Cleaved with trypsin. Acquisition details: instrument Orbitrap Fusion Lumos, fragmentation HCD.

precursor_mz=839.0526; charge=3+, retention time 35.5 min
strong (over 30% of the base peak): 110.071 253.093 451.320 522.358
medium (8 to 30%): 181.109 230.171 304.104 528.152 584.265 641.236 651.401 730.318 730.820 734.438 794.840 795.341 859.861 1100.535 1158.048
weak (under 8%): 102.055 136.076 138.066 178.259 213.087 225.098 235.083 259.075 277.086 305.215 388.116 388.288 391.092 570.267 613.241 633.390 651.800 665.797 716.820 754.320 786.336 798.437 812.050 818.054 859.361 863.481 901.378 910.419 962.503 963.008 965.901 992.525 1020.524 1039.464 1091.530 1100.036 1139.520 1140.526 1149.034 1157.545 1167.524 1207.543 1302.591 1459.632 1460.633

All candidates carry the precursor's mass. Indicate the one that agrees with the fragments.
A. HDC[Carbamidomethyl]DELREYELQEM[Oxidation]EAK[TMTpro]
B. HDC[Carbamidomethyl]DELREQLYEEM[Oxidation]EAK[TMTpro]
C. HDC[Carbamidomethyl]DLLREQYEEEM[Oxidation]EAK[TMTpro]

The peptide is HDC[Carbamidomethyl]DLLREQYEEEM[Oxidation]EAK[TMTpro] (C). Counting the matched b and y ions gives 10 for A, 10 for B and 17 for C.

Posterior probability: 0.99
Fragment matches:
102.055  imm. E
110.071  imm. H
136.076  imm. Y
225.098  a2
235.083  b2-H2O
253.093  b2
259.075  EM[Oxidation]-H2O internal
277.086  EM[Oxidation] internal
305.215  cleaved tag
391.092  DC[Carbamidomethyl]D internal
451.320  y1
522.358  y2
528.152  b4
584.265  b9++
613.241  a5
633.390  y3-H2O
641.236  b5
651.401  y3
665.797  b10++
730.318  b11++
730.820  b11++ isotope
734.438  y4-CH4SO
754.320  b6
794.840  b12++
795.341  b12++ isotope
798.437  y4
859.361  b13++
859.861  b13++ isotope
863.481  y5-CH4SO
910.419  b7
992.525  y6-CH4SO
1039.464  b8
1167.524  b9
1459.632  b11
1460.633  b11 isotope